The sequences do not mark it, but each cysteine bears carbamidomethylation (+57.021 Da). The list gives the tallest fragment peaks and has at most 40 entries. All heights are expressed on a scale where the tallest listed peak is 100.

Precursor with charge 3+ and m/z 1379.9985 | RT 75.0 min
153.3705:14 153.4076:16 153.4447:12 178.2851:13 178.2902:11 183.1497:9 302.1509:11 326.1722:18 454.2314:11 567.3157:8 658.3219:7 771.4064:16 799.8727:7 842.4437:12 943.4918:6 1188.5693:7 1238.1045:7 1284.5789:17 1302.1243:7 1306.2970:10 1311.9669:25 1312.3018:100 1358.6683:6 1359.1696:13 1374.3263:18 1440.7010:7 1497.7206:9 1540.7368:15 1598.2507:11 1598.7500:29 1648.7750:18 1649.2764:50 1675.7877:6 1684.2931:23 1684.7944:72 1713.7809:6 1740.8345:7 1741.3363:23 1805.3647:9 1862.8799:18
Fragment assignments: y10 at 1284.5789, y13 +GEK at 1598.7500, y13(2+) at 799.8727, y21(2+) at 1302.1243, y22(2+) +L at 1358.6683, y25(2+) +SNY at 1540.7368, y26(2+) +D at 1598.2507, y27(2+) +T at 1648.7750, y28(2+) +A at 1684.2931, y29(2+) +L at 1740.8345, y33(3+) at 1311.9669, b3 +GFP at 302.1509, b6 +IDQ at 658.3219, b7 +L at 771.4064, b8 +A at 842.4437, b9 +T at 943.4918, y28-NH3(2+) at 1675.7877, precursor-NH3(3+) at 1374.3263, PID internal at 326.1722, PIDQ internal at 454.2314, PIDQL internal at 567.3157, y33(3+)+i at 1312.3018, y22(2+)+i at 1359.1696, y27(2+)+i at 1649.2764, y28(2+)+i at 1684.7944, y29(2+)+i at 1741.3363
Likeliest peptide: GFPIDQLATDSNYLEVCYILLNGEKPTQEQYDEFK (high)
Calculated monoisotopic mass: 4136.9565 Da
Precursor mass error: +4.1 ppm
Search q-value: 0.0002

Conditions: organism=Escherichia coli. Cleaved with trypsin. Fragmentation was carried out by HCD, with Orbitrap Fusion Lumos as the instrument.